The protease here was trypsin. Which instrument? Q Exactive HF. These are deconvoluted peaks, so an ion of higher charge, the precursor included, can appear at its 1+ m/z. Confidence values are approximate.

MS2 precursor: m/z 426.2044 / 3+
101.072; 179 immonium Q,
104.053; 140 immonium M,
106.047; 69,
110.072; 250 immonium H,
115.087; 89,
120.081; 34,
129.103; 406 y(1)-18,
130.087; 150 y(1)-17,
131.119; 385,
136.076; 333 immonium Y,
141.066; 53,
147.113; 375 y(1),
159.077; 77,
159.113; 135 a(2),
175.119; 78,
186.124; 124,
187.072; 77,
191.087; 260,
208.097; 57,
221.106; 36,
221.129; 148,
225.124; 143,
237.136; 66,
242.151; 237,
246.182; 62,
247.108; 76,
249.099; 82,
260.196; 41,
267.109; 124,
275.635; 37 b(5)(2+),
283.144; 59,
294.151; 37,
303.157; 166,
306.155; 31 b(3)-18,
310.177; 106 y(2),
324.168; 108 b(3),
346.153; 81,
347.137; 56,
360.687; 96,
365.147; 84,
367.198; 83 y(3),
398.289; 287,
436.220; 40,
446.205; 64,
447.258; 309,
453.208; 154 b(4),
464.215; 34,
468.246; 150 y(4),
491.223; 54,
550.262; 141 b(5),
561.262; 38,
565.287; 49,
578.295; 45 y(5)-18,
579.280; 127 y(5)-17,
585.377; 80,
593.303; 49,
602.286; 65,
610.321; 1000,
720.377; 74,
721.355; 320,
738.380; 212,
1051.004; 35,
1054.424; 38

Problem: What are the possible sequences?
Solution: SVHEPMQTGYK [99%]

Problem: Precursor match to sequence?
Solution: Computed m/z 426.2045, giving -0.3 ppm error.

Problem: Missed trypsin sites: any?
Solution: Zero.